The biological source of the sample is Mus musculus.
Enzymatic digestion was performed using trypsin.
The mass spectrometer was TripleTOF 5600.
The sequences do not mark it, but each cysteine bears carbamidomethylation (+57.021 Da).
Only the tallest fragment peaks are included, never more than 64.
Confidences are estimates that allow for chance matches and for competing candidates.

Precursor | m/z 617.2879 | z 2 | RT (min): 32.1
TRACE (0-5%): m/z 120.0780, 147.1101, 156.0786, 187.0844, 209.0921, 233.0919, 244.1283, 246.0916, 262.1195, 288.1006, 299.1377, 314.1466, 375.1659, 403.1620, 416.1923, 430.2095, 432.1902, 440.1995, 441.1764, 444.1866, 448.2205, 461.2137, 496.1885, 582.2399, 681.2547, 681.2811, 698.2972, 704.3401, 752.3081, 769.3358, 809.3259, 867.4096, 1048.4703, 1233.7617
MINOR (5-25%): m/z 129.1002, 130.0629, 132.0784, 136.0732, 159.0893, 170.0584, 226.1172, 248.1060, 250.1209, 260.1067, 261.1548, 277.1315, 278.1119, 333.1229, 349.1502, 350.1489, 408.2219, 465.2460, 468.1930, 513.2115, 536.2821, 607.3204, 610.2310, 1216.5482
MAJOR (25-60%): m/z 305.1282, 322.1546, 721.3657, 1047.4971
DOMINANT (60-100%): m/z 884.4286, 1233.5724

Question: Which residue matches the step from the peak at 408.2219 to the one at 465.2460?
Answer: The peaks are 57.0241 apart, matching glycine (G) with residue mass 57.0215.

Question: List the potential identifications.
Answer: WYYNAAGFNK
Estimated probability: 99%

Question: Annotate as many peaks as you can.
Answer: 120.08 = Imm-F; 136.07 = Imm-Y; 147.11 = y1; 159.09 = Imm-W; 244.13 = y2-17; 250.12 = internal YN-28; 261.15 = y2; 262.12 = internal FN; 278.11 = internal YN; 314.15 = internal NAAG; 322.15 = a2; 349.15 = internal YNA; 350.15 = b2; 408.22 = y3; 441.18 = internal YYN; 448.22 = y4-17; 465.25 = y4; 513.21 = b3; 536.28 = y5; 607.32 = y6; 610.23 = b4-17; 681.25 = b5-17; 698.30 = b5; 704.34 = y7-17; 721.37 = y7; 752.31 = b6-17; 769.34 = b6; 809.33 = b7-17; 867.41 = y8-17; 884.43 = y8; 1047.50 = y9; 1233.57 = prec

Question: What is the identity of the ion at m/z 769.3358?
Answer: m/z 769.3358 is due to b6, that is, the first 6 residues (WYYNAA), charge 1+.

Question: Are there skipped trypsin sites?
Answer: Missed sites: 0.

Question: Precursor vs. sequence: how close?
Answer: The calculated value is m/z 617.2880, and the resulting error is -0.2 ppm.

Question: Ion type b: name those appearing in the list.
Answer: b2, b3, b5 and b6.